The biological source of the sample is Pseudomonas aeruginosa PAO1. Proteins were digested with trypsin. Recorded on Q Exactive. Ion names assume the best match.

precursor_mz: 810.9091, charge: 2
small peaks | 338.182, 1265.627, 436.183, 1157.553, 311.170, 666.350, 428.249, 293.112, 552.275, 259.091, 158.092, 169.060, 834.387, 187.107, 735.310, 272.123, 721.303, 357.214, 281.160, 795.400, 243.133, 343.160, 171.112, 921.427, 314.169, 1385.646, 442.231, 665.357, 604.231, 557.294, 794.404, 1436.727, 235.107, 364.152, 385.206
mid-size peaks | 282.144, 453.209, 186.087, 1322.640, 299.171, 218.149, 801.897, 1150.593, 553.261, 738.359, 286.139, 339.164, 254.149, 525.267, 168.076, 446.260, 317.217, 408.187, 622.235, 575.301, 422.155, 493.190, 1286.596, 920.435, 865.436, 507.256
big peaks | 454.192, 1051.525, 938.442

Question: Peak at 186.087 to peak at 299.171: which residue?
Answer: The separation is 113.084, consistent with leucine or isoleucine (L/I) at residue mass 113.084.

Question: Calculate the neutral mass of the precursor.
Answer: Using (m/z − 1.00728) × 2, the mass is 1619.804 Da.

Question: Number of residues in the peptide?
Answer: Number of residues: 15.

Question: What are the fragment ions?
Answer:
- y2, 218.149
- y3, 317.217
- y4, 446.260
- y5, 575.301
- y6, 738.359
- y8, 938.442
- y9, 1051.525
- y10, 1150.593
- y11, 1265.627
- y12, 1322.640
- b2, 186.087
- b3, 299.171
- y4-H2O, 428.249
- y5-H2O, 557.294
- y8-H2O, 920.435
- b2-H2O, 168.076
- b2-NH3, 169.060
- b3-H2O, 281.160
- b3-NH3, 282.144
- b4-H2O, 338.182
- b4-NH3, 339.164
- b5-H2O, 453.209
- b5-NH3, 454.192
- b6-H2O, 552.275
- b6-NH3, 553.261
- b7-H2O, 665.357
- b7-NH3, 666.350
- b8-H2O, 794.404
- b9-H2O, 865.436
- b11-H2O, 1157.553
- b12-H2O, 1286.596
- b13-H2O, 1385.646
- a2, 158.092
- prec-H2O++, 801.897
- internal-GL, 171.112
- internal-AY, 235.107
- internal-IE, 243.133
- internal-EE, 259.091
- internal-GDV, 272.123
- internal-LGD, 286.139
- internal-YE, 293.112
- internal-IEA, 314.169
- internal-GLGD, 343.160
- internal-EAY, 364.152
- internal-LGDV, 385.206
- internal-YEE, 422.155
- internal-EAYE, 493.190

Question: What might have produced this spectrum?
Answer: QGLGDVIEAYEEVAK
Est. probability: 0.99

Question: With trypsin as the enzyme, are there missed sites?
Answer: Count: 0.